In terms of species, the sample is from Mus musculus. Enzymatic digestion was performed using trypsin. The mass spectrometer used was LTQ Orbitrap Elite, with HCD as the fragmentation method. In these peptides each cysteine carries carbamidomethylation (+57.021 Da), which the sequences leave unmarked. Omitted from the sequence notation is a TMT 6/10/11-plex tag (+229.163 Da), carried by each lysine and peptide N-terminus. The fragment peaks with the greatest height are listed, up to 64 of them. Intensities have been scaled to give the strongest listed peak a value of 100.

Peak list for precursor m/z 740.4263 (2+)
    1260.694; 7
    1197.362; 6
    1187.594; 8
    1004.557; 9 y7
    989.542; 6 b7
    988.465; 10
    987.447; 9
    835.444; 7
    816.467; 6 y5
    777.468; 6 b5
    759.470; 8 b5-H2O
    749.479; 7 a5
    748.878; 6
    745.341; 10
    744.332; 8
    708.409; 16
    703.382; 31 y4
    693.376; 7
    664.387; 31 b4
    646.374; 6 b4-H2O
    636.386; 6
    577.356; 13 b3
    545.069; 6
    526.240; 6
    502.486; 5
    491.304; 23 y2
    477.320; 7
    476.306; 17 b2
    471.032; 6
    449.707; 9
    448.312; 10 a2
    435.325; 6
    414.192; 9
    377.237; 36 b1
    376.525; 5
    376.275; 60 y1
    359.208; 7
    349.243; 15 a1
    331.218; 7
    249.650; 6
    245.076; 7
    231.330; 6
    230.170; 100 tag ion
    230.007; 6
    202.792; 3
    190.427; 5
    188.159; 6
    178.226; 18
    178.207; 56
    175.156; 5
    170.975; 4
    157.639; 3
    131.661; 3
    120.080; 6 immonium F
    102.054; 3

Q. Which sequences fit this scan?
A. FVTSLPDDK
ID confidence: secure, 99%
Close rivals: none found